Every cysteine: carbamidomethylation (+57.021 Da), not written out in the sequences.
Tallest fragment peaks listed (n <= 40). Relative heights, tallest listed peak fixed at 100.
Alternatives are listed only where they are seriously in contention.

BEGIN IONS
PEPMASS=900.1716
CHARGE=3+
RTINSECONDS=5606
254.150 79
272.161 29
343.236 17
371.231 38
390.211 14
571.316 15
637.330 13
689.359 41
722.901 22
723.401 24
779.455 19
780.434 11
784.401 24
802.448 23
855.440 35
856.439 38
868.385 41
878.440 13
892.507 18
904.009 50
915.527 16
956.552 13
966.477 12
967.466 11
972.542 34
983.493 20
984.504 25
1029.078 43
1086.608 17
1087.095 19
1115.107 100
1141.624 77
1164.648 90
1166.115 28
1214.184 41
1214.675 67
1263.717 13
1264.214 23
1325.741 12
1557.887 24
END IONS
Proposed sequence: ATVVVGDLHPLRDALPELLGLEAGSR (prob. 99%)
Mods: none | Backbone bonds with an ion: 15 of 25 | Source protein: Ribosome biogenesis protein SLX9 homolog (SLX9, Q9NSI2) | Residues: 137-162 | Species: Homo sapiens | Order not shown by the fragments: A1-T2, P10-D13, P16-E17, G20-E22, A23-R26
Peak identities:
254.150 b3-H2O
272.161 b3
343.236 a4
371.231 b4
390.211 y4
571.316 y11²⁺
689.359 y7
722.901 b14²⁺
723.401 b14²⁺ 13C
779.455 b15²⁺
802.448 y8
892.507 b9
904.009 y17²⁺
915.527 y9
972.542 y18²⁺
1029.078 y19²⁺
1086.608 y20²⁺
1115.107 y21²⁺
1141.624 y11
1164.648 y22²⁺
1214.184 y23²⁺
1214.675 y23²⁺ 13C
1263.717 y24²⁺
1264.214 y24²⁺ 13C
1325.741 y13
1557.887 b15

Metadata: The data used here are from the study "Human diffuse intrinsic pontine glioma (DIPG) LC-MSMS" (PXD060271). The biological source of the sample is Homo sapiens. Proteolytic enzyme: trypsin. The instrument in this experiment was Q Exactive HF; ions were fragmented by HCD.